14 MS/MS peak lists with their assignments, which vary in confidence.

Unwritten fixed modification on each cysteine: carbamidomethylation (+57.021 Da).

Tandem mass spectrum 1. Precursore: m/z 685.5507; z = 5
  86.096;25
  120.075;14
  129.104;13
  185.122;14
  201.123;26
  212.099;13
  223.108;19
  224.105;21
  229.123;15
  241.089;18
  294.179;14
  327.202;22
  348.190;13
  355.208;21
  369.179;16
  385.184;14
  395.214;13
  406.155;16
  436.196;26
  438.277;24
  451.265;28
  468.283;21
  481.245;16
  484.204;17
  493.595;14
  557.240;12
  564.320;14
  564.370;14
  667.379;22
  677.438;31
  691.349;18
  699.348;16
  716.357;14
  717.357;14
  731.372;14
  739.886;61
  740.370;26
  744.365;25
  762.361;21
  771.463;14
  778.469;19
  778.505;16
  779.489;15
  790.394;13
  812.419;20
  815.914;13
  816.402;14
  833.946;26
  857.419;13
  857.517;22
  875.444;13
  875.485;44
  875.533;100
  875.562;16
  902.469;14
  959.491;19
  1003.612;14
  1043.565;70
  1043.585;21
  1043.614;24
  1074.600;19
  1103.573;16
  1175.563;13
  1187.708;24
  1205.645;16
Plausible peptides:
1) EEGVSFLINTFEGGGCGQPSGILAQPTLLYLR - probable, 90%
Peaks accounted for:
Imm-L/I	86.096
internal-SFL	348.190
y7++	438.277
y3	451.265
internal-PSGIL	468.283
b5-H2O	484.204
y5	677.438
b7-H2O	744.365
b7	762.361
y14++	771.463
y6	778.469
y7-H2O	857.517
b8	875.444
y7	875.533
y8	1003.612
y10	1187.708

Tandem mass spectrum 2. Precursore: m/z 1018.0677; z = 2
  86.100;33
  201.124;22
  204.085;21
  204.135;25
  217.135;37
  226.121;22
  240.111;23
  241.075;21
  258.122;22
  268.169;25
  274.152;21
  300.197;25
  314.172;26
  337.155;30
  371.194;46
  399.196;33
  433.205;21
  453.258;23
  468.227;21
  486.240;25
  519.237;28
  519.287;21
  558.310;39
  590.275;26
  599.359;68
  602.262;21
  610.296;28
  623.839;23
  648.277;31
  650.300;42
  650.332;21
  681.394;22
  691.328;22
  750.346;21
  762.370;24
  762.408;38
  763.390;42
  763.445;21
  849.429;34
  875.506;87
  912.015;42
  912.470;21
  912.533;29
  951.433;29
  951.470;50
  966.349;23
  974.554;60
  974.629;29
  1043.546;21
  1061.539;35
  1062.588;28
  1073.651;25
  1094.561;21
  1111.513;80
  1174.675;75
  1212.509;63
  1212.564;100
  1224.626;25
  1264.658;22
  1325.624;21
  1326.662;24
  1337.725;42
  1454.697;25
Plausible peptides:
1) VLPGPFSYTVVLYGPAGLGK - probable, 90%
Peaks accounted for:
y2	204.135
y3-NH3	300.197
y7	599.359
y8	762.408
y9	875.506
y10	974.554
b10-H2O	1043.546
y11	1073.651
y12	1174.675
y13	1337.725

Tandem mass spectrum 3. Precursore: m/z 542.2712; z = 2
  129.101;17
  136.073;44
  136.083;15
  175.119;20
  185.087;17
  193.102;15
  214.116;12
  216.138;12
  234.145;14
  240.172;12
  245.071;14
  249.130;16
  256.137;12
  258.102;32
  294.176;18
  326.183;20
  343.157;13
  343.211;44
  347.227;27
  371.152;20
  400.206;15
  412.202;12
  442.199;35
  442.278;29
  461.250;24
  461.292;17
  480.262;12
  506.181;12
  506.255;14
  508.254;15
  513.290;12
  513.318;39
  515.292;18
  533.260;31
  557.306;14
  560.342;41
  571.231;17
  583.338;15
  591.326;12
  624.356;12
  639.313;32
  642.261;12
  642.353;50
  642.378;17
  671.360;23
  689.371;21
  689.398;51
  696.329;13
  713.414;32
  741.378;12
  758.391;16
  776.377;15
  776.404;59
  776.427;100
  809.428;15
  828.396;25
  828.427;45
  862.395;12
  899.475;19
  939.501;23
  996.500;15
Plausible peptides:
1) [+42.0106]-AAADAEAVPAR - secure, 99%
Peaks accounted for:
y1	175.119
y3-NH3	326.183
y3	343.211
b4	371.152
b5	442.199
y4	442.278
y5	513.318
precursor-H2O++	533.260
b6	571.231
y6-H2O	624.356
b7	642.261
y6	642.353
y8	828.427
y9	899.475

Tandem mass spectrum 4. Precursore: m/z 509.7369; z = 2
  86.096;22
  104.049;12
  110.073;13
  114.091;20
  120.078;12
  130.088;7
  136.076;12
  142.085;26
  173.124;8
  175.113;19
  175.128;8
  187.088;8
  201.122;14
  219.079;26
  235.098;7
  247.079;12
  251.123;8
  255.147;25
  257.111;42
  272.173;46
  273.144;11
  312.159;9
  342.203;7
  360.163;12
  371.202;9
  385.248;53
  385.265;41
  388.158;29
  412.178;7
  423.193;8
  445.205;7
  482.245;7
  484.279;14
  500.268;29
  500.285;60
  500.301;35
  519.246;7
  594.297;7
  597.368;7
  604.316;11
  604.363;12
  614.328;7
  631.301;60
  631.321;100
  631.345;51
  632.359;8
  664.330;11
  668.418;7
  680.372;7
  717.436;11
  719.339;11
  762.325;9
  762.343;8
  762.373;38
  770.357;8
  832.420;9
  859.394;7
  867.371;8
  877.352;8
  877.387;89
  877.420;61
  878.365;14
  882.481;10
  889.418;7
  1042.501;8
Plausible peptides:
1) [+42.0106]-VDMMDLPR - secure, 99%
Peaks accounted for:
Imm-L/I	86.096
a1	114.091
b1	142.085
y2-NH3	255.147
b2	257.111
y2	272.173
a3	360.163
y3	385.248
b3	388.158
y4	500.285
y5	631.321
y6	762.373
y7-H2O	859.394
y7	877.387

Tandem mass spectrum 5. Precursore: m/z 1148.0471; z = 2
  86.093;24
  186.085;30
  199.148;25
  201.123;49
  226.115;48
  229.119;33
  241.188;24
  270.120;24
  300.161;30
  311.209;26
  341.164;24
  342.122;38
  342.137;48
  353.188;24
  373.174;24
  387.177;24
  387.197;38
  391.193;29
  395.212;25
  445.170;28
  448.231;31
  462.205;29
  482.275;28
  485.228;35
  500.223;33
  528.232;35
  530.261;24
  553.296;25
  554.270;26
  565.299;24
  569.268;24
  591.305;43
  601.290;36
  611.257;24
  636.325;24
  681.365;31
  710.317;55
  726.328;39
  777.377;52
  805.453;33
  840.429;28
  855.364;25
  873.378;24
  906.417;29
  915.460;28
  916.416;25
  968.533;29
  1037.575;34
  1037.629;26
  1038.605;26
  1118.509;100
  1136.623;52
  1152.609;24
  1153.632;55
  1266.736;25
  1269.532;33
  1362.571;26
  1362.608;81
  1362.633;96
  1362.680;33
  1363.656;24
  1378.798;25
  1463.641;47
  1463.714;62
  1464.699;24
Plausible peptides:
1) SLADLANFTPFPDEWTVEDK - probable, 90%
Peaks accounted for:
b2	201.123
y3-H2O	373.174
b6-H2O	553.296
y5	591.305
y6	777.377
y7	906.417
b9-H2O	915.460
y9	1118.509
y11	1362.633
y12	1463.641

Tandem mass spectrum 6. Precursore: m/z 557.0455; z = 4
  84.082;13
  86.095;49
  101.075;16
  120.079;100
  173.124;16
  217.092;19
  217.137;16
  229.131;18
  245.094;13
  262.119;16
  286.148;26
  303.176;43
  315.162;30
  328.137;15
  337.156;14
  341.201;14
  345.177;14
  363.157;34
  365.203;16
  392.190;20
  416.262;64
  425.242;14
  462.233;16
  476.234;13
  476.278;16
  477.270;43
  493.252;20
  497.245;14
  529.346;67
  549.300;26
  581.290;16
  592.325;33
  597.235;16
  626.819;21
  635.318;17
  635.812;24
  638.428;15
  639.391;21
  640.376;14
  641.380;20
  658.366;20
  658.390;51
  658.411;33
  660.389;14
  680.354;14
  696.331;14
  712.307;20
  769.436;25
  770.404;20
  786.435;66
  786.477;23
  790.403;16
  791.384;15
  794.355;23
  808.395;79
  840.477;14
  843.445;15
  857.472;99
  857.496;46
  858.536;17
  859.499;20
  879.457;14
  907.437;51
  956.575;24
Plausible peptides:
1) LNHQVSEVFNTVAQELLQR - secure, 99%
Peaks accounted for:
Imm-L/I	86.095
Imm-F	120.079
internal-FN	262.119
y2-NH3	286.148
y2	303.176
y3	416.262
internal-VFNT	462.233
b4-NH3	476.234
b4	493.252
y4	529.346
b5	592.325
b11++	635.318
y5-H2O	640.376
y5	658.390
y6	786.435
b7-NH3	791.384
b7	808.395
y7	857.472

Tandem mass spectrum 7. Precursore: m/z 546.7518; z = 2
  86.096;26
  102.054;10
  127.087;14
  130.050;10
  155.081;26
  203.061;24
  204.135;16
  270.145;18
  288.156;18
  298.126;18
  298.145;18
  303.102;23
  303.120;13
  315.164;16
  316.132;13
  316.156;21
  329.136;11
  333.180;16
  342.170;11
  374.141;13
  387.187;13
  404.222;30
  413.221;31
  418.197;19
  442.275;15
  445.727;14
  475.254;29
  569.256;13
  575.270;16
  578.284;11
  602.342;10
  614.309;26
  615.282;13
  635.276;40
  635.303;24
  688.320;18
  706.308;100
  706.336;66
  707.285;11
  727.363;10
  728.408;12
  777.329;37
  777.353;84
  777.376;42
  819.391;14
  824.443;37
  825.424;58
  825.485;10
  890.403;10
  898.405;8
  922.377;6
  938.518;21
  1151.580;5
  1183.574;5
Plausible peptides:
1) DSLAACAAEGK - secure, 99%
Peaks accounted for:
Imm-L/I	86.096
y2	204.135
a3	288.156
b3-H2O	298.145
y3-H2O	315.164
b3	316.156
y3	333.180
b4	387.187
y4	404.222
y9++	445.727
y5	475.254
y6	635.276
y7-H2O	688.320
y7	706.308
y8	777.353

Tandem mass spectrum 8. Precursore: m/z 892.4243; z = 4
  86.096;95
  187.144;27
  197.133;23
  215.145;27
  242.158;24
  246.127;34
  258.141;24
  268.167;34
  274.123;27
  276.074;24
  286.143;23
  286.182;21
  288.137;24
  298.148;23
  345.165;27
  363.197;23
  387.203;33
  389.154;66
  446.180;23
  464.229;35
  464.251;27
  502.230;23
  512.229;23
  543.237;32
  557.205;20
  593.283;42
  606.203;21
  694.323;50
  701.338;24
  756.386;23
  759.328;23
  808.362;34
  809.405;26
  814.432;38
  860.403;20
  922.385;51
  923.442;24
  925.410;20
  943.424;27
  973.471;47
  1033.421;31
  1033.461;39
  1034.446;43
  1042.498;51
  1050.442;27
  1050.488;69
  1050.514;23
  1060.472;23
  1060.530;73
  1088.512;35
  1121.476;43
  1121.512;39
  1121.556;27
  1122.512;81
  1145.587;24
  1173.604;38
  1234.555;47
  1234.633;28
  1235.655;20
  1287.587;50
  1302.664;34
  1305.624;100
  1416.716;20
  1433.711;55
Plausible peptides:
1) ITAVDKTEDSLEGCLDCLLQALAQNNTETSEK - probable, 90%
Peaks accounted for:
Imm-L/I	86.096
a2	187.144
internal-CL-CO	246.127
y2-H2O	258.141
b3-H2O	268.167
internal-CL	274.123
internal-AVD	286.143
y5-H2O++	288.137
y4	464.229
y5	593.283
y6	694.323
y7	808.362
b9	973.471
y9-NH3	1033.461
b10-H2O	1042.498
y9	1050.488
b10	1060.530
y10	1121.512
b20-H2O++	1122.512
b11	1173.604
b12	1302.664
y12	1305.624
y13	1433.711

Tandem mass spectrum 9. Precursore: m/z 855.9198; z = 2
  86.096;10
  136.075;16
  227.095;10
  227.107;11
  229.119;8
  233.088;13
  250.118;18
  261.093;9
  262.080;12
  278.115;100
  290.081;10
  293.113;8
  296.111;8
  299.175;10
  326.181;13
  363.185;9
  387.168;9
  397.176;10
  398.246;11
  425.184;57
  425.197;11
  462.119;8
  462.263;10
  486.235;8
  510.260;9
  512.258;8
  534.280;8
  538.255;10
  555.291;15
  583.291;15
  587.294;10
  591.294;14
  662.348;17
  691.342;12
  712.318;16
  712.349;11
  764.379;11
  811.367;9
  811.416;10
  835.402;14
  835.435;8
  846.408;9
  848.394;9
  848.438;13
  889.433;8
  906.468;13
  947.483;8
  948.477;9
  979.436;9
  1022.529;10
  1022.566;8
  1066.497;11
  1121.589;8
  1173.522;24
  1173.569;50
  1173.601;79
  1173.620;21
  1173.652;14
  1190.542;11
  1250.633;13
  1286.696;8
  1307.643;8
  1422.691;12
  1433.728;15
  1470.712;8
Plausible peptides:
1) YNFIPEVWAEVSEK - secure, 99%
Peaks accounted for:
Imm-L/I	86.096
Imm-Y	136.075
a2	250.118
b2	278.115
y3	363.185
internal-WAE	387.168
b3	425.184
y4	462.263
internal-EVWA	486.235
internal-PEVWA	583.291
y10++	587.294
y5	591.294
y6	662.348
b7-NH3	846.408
y8	947.483
y10	1173.569
y12	1433.728

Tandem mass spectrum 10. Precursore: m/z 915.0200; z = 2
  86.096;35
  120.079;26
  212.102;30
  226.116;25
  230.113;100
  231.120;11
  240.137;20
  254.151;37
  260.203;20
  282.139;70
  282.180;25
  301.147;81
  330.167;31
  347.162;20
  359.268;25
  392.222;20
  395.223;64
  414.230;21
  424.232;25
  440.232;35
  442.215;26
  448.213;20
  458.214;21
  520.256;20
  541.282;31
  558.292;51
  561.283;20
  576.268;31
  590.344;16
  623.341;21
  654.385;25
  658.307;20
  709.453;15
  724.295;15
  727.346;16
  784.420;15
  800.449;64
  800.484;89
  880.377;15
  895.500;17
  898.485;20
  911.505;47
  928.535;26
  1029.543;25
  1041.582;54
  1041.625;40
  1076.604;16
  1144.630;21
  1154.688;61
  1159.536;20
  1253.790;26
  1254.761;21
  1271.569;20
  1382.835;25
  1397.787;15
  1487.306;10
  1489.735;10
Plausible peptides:
1) TQAFQVLLQPLACVLK - secure, 99%
Peaks accounted for:
Imm-L/I	86.096
Imm-F	120.079
b2-H2O	212.102
b2	230.113
internal-PLA	282.180
b3	301.147
y3	359.268
internal-PLAC	442.215
b4	448.213
internal-PLACV	541.282
b5	576.268
y5	590.344
b6-NH3	658.307
y7	800.484
y8-NH3	911.505
y8	928.535
y9	1041.625
y10	1154.688

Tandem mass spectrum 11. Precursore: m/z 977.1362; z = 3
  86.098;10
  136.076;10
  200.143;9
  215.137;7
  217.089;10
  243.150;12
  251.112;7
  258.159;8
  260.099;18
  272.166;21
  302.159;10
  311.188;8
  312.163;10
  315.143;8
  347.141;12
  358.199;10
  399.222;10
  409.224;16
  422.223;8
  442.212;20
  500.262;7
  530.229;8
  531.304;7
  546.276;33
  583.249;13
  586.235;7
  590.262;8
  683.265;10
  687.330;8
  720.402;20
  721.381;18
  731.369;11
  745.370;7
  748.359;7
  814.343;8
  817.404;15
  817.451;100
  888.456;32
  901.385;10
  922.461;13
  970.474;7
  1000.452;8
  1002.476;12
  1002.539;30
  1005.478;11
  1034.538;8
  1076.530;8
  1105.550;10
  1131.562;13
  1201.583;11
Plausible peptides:
1) MQSLVQWGLDSYDYLQNAPPGFFPR - uncertain, 60%
2) anything else - uncertain, 40%
Peaks accounted for:
Imm-L/I	86.098
Imm-Y	136.076
y2	272.166
y5++	312.163
b3	347.141
y7++	409.224
b4-H2O	442.212
y7	817.451
y8	888.456

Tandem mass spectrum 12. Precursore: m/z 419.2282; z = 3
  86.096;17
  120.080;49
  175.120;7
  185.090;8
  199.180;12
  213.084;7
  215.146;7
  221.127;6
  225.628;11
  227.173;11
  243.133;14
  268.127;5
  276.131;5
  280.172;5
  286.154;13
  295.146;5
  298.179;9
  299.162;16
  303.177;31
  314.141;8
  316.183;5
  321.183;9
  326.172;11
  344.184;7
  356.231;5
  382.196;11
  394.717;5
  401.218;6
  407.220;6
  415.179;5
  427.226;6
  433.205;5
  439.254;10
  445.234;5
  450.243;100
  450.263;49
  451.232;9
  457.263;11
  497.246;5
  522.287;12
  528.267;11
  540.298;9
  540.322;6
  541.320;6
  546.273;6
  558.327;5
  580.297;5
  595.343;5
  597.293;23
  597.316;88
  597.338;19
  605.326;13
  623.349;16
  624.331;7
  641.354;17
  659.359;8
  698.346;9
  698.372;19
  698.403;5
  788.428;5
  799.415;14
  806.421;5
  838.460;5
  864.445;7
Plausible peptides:
1) ILETTTFFQR - secure, 99%
Peaks accounted for:
Imm-L/I	86.096
Imm-F	120.080
y1	175.120
a2	199.180
y3++	225.628
b2	227.173
internal-LE	243.133
y2-NH3	286.154
internal-FF	295.146
y4++	299.162
y2	303.177
internal-LET-H2O	326.172
internal-LET	344.184
b4-H2O	439.254
y3	450.243
b4	457.263
b5-H2O	540.298
y4-NH3	580.297
y4	597.316
b6-H2O	641.354
b6	659.359
y5	698.372
b7-H2O	788.428
y6	799.415
b7	806.421

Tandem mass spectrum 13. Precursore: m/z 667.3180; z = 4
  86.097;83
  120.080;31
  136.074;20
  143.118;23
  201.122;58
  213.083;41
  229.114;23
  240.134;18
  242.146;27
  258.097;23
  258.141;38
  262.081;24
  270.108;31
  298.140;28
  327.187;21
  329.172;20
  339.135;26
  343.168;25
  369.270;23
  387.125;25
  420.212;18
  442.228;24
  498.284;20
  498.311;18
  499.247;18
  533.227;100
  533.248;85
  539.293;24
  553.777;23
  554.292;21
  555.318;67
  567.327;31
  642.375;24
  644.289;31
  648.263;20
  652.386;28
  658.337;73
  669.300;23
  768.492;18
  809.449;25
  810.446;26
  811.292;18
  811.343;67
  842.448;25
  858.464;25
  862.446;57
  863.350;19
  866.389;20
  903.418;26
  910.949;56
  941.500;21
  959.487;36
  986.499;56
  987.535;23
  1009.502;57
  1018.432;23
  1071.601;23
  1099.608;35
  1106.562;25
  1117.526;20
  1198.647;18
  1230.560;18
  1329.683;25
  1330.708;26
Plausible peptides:
1) RVLECLASGIVMPDGSGIYDPCEK - probable, 90%
Peaks accounted for:
Imm-L/I	86.097
b2-NH3++	120.080
Imm-Y	136.074
y2-H2O	258.141
internal-PDG	270.108
b4	498.311
y4	533.248
y5	648.263
b5	658.337
y12++	669.300
y6	811.343
b7	842.448
b9	986.499
a10	1071.601
b10	1099.608
b11	1198.647
b12	1329.683

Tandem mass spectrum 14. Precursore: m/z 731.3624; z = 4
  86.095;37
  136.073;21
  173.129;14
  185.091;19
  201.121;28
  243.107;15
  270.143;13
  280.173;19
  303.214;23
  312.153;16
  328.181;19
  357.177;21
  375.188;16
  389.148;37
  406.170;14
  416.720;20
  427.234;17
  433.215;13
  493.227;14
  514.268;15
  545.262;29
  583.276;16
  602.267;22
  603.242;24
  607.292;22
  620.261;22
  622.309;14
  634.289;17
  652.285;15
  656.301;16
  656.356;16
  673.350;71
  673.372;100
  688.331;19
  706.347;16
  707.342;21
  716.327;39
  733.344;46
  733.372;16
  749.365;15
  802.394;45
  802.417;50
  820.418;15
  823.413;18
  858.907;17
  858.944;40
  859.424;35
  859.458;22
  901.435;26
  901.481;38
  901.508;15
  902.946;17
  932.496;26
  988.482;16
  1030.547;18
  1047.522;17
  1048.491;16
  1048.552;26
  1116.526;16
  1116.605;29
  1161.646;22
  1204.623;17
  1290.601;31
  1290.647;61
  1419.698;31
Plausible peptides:
1) QNYVDLVSSLSPSLESSSQVEPGTDRK - probable, 90%
Peaks accounted for:
Imm-L/I	86.095
b2	243.107
y2	303.214
y6-H2O++	328.181
internal-QVE	357.177
internal-SSLS	375.188
b3-NH3	389.148
b3	406.170
b5-H2O	602.267
b5-NH3	603.242
b5	620.261
y6	673.372
b6-NH3	716.327
b6	733.344
y7	802.394
y16++	858.907
b8-H2O	901.435
y8	901.481
b9-H2O	988.482
y12	1290.647
y13	1419.698

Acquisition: The sample is from Homo sapiens. Shotgun proteome profiling of a human induced pluripotent stem cell line using a long monolithic silica C18 column without prefractionation. Replicate injections were measured to build a protein database; no experimental comparison is designed. Tryptic peptides from 4 µg cell lysate, injected onto 2 m monolithic silica C18 capillary column (100 µm i.d.), 8 h gradient at 500 nL/min, TripleTOF 5600. For digestion, trypsin was used. Source instrument: TripleTOF 5600.